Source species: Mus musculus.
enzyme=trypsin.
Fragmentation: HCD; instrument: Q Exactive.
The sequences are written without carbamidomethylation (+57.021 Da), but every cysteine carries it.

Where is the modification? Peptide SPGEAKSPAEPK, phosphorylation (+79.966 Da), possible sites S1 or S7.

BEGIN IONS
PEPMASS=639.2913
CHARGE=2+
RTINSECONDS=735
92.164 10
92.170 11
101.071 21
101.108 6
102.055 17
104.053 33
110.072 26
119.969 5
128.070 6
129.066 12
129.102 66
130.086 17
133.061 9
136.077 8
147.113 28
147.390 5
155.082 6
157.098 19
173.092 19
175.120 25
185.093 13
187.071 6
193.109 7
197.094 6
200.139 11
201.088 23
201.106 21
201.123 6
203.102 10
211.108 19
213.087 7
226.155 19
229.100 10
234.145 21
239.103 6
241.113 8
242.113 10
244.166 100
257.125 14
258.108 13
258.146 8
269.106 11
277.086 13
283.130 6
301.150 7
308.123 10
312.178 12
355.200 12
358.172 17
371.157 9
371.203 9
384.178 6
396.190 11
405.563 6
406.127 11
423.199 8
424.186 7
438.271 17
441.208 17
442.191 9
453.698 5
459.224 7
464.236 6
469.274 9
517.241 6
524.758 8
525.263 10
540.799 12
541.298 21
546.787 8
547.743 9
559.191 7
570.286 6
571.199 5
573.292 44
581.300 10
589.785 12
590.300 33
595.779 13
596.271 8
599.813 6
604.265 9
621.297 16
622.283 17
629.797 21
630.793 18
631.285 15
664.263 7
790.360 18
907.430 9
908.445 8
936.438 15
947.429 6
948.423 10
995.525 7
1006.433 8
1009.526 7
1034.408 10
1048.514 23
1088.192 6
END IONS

S7 bears the modification, and the peptide is SPGEAKS(ph)PAEPK. With the modification on S7 there is a fit to b2 at 185.093, b3 at 242.113 and y11++ at 595.779; with it on S1 there is not.

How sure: 98%
Ions assigned: imm. K = 101.108; imm. E = 102.055; y1-H2O = 129.102; y1-NH3 = 130.086; y1 = 147.113; a2 = 157.098; b2 = 185.093; y2-H2O = 226.155; b3 = 242.113; y2 = 244.166; internal GEA = 258.108; y3-H2O = 355.200; b4 = 371.157; b5-H2O = 424.186; b5 = 442.191; y5 = 541.298; y11-H3PO4++ = 546.787; b6 = 570.286; precursor-H3PO4++ = 590.300; y11++ = 595.779; y8 = 907.430; b10-H3PO4 = 936.438; y10-H3PO4 = 995.525; b10 = 1034.408